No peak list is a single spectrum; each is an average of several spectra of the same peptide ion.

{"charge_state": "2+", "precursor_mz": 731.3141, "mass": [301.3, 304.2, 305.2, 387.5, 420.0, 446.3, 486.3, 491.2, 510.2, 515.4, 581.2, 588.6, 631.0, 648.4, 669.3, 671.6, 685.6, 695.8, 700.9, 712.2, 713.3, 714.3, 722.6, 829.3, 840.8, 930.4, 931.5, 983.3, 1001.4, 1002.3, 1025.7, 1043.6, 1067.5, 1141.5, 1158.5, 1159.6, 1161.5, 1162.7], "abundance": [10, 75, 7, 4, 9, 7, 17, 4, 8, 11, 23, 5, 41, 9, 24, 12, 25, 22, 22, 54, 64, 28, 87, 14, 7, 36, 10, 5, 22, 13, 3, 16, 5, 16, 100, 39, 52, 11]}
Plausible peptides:
1. NSVC[+57.0215]ATC[+57.0215]HLDER - 99%
Modified residues: carbamidomethylation on C4 and carbamidomethylation on C7 | Calculated mass: 1460.6136 Da | Intensity explained: 64% | Backbone bonds with an ion: 8 of 11 | Protein match: DNA-directed RNA polymerase I subunit rpa1 (rpa1, P15398) | Taxon: Schizosaccharomyces pombe
Peak assignments:
| m/z | ion |
|---|---|
| 1158.5 | b10 |
| 722.6 | prec-H2O++ |
| 304.2 | y2 |
| 1161.5 | y9 |
| 631.0 | y10++ |
| 1159.6 | b10 isotope |
| 930.4 | y7 |
| 669.3 | y5 |
| 581.2 | y9++ |
| 1001.4 | y8 |
| 1141.5 | b10-NH3 |
| 1043.6 | b9 |
| 829.3 | y6 |
| 1002.3 | y8 isotope |
| 1162.7 | y9 isotope |
| 301.3 | b3 |
| 931.5 | y7 isotope |

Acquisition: Species sampled: Schizosaccharomyces pombe. Fragmentation method: CID. MS2 resolution: low (0.5 m/z tolerance).